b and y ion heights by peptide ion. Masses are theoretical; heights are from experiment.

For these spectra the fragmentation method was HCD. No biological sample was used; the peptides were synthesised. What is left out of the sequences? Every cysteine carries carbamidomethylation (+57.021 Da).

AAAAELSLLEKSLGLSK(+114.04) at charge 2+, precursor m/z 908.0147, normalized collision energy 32
<pre>
348.188(999) y2
261.156(749) y1
1288.747(729) y11
1088.631(519) y9
975.547(450) y8
214.119(400) b3
414.198(350) b5
846.504(310) y7
1201.715(290) y10
518.293(270) y4
1401.831(250) y12
143.081(210) b2
718.409(210) y6
285.156(200) b4
527.282(190) b6
614.314(160) b7
1530.874(160) y13
1184.652(140) b12
727.398(130) b8
840.483(130) b9
461.272(110) y3
631.377(90) y5
1467.842(90) b15
</pre>

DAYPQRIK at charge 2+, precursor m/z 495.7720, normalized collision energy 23
<pre>
641.409(999) y5
402.740(360) y6(2+)
321.208(280) y5(2+)
438.259(240) y7(2+)
350.135(150) b3
187.071(80) b2
804.473(70) y6
844.431(60) b7
147.113(30) y1
731.347(30) b6
416.298(20) y3
544.357(20) y4
260.197(10) y2
366.177(10) b6(2+)
</pre>

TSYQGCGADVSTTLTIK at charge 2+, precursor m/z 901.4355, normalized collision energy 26
<pre>
1322.662(999) y13
1105.610(559) y11
807.396(450) y15(2+)
977.551(350) y9
763.456(340) y7
1265.641(290) y12
725.864(270) y14(2+)
361.245(190) y3
480.209(170) b4
1048.589(160) y10
862.524(150) y8
1450.721(120) y14
147.113(80) y1
474.329(80) y4
1039.415(80) b10
260.197(70) y2
352.150(70) b3
537.230(70) b5
940.346(70) b9
189.087(60) b2
575.376(60) y5
676.424(60) y6
697.261(50) b6
825.320(50) b8
1613.784(40) y15
850.912(30) y16(2+)
661.835(20) y13(2+)
633.324(10) y12(2+)
754.282(10) b7
1441.626(10) b14
</pre>

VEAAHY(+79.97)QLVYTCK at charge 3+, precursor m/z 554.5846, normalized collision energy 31
<pre>
571.254(999) y4
717.318(859) y11(2+)
307.143(639) y2
408.191(549) y3
229.118(500) b2
646.281(450) y9(2+)
670.323(390) y5
879.340(360) b7
781.839(340) y12(2+)
992.424(340) b8
681.799(210) y10(2+)
1154.495(150) y8
147.113(140) y1
783.407(130) y6
440.173(110) b7(2+)
911.466(70) y7
751.281(60) b6
300.155(40) b3
496.716(40) b8(2+)
508.251(30) b5
1091.492(30) b9
286.131(10) y4(2+)
335.665(10) y5(2+)
546.250(10) b9(2+)
</pre>

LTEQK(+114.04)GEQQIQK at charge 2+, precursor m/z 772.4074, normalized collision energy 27
<pre>
830.437(999) y7
715.865(480) y11(2+)
1072.575(370) y8
714.378(330) b5
665.341(320) y10(2+)
275.171(290) y2
600.820(230) y9(2+)
147.113(190) y1
388.255(180) y3
644.373(180) y5
1269.643(170) b10
516.314(150) y4
1156.559(140) b9
773.415(120) y6
472.240(110) b4
1397.702(110) b11
1329.676(100) y10
215.139(90) b2
900.442(90) b7
1200.633(90) y9
1028.501(80) b8
536.791(70) y8(2+)
771.400(50) b6
344.182(30) b3
578.783(30) b9(2+)
635.325(30) b10(2+)
</pre>

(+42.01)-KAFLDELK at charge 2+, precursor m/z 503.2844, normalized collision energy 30
<pre>
835.456(999) y7
171.113(539) b1
764.419(380) y6
617.350(300) y5
242.150(280) b2
147.113(160) y1
504.266(160) y4
260.197(140) y2
389.239(140) y3
746.372(60) b6
502.302(40) b4
859.456(30) b7
</pre>

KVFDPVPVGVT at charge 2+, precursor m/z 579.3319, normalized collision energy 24
<pre>
939.530(999) b9
686.387(669) b6
472.277(430) y5
470.269(400) b9(2+)
882.508(340) b8
1038.598(310) b10
519.803(240) b10(2+)
120.066(210) y1
490.266(100) b4
392.224(70) b7(2+)
219.134(60) y2
276.155(50) y3
668.398(50) y7
783.440(50) b7
375.239(30) b3
441.758(30) b8(2+)
571.345(30) y6
</pre>

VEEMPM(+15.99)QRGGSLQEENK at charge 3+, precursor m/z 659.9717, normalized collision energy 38
<pre>
229.118(999) b2
261.156(519) y2
358.161(450) b3
745.357(370) y13(2+)
147.113(220) y1
519.241(180) y4
390.198(120) y3
875.398(90) y15(2+)
810.877(80) y14(2+)
696.830(70) y12(2+)
647.299(60) y5
961.458(50) y9
760.384(20) y6
1117.560(20) y10
623.313(10) y11(2+)
</pre>

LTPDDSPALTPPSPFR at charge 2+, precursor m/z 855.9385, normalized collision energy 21
<pre>
748.873(999) y14(2+)
700.378(280) y6
1011.499(110) b10
801.425(80) y7
1082.599(80) y10
629.278(40) b6
797.368(40) b8
799.396(40) y15(2+)
910.452(40) b9
215.139(30) b2
1496.738(30) y14
1169.631(20) y11
419.240(10) y3
542.246(10) b5
914.509(10) y8
</pre>

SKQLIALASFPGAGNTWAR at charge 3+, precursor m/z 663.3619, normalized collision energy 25
<pre>
465.233(999) y9(2+)
929.459(759) y9
832.406(170) y8
704.347(120) y6
912.551(110) b9
1059.620(110) b10
538.767(80) y10(2+)
754.482(60) b7
570.361(50) b5
641.398(50) b6
775.385(50) y7
825.519(50) b8
457.277(30) b4
647.326(30) y5
1076.527(30) y10
377.745(20) b7(2+)
413.263(20) b8(2+)
432.235(20) y3
456.779(20) b9(2+)
533.283(20) y4
1163.559(20) y11
175.119(10) y1
246.156(10) y2
</pre>

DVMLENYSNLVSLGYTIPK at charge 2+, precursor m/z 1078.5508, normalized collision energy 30
<pre>
244.166(999) y2
346.143(669) b3
215.103(599) b2
878.498(340) y8
1291.726(250) y12
678.382(240) y6
977.567(220) y9
459.227(210) b4
147.113(170) y1
357.250(110) y3
865.376(100) b7
1179.535(100) b10
1454.789(100) y13
588.270(70) b5
621.361(70) y5
1568.832(70) y14
791.466(60) y7
1204.694(60) y11
458.297(50) y4
1090.651(50) y10
1697.875(50) y15
</pre>